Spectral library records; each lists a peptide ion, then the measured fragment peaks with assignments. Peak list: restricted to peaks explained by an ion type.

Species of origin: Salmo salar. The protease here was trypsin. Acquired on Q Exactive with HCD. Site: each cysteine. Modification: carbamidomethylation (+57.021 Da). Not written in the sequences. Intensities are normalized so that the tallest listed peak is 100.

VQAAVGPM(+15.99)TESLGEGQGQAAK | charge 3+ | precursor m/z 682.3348
[101.0709 10] [immonium Q]
[102.0556 13] [immonium E]
[129.1028 10] [y1-H2O+]
[130.0863 16] [y1-NH3+]
[143.1181 18] [internal AV-CO]
[147.1123 23] [y1+]
[171.1125 18] [internal AV]
[186.0876 8] [internal GQ]
[187.0708 15] [internal GE]
[200.1028 10] [internal QA]
[211.1077 38] [b2-NH3+]
[218.1497 23] [y2+]
[228.1341 94] [b2+]
[231.0976 8] [internal TE]
[242.1494 18] [internal AAV]
[245.0947 17] [internal PM(+15.99)]
[289.1871 29] [y3+]
[299.1704 49] [b3+]
[302.1163 17] [internal GPM(+15.99)]
[325.1880 8] [internal AVGP]
[353.1822 10] [b4-NH3+]
[370.2078 45] [b4+]
[417.2500 9] [y4+]
[469.2756 28] [b5+]
[474.2644 31] [y5+]
[526.2995 16] [b6+]
[585.2982 7] [y6-NH3+]
[659.3463 45] [y7+]
[770.3788 19] [b8+]
[788.3851 19] [y8+]
[845.4131 100] [y9+]
[958.4936 11] [y10+]
[1045.5186 28] [y11+]
[1275.6155 8] [y13+]
Assignment confidence: 99%

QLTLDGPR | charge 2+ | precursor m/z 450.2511
[101.0713 5] [a1+]
[112.0874 2] [immonium R-NH3]
[155.0814 3] [internal GP]
[157.1087 2] [y1-H2O+]
[158.0922 3] [y1-NH3+]
[175.1187 20] [y1+]
[187.1440 21] [internal LT-CO]
[197.1285 26] [internal LT-H2O]
[214.1551 20] [a2+]
[215.1383 5] [internal LT]
[224.1390 17] [b2-H2O+]
[225.1230 7] [b2-NH3+]
[242.1495 3] [b2+]
[255.1449 5] [y2-NH3+]
[272.1711 5] [y2+]
[312.1650 6] [y3-NH3+]
[325.1865 4] [b3-H2O+]
[326.1708 9] [b3-NH3+]
[329.1930 100] [y3+]
[426.2104 2] [y4-H2O+]
[427.1916 4] [y4-NH3+]
[441.2453 19] [precursor-H2O++]
[444.2199 34] [y4+]
[553.2986 9] [b5-H2O+]
[557.3049 16] [y5+]
[640.3408 2] [y6-H2O+]
[658.3513 42] [y6+]
[771.4315 4] [y7+]
Assignment confidence: 99%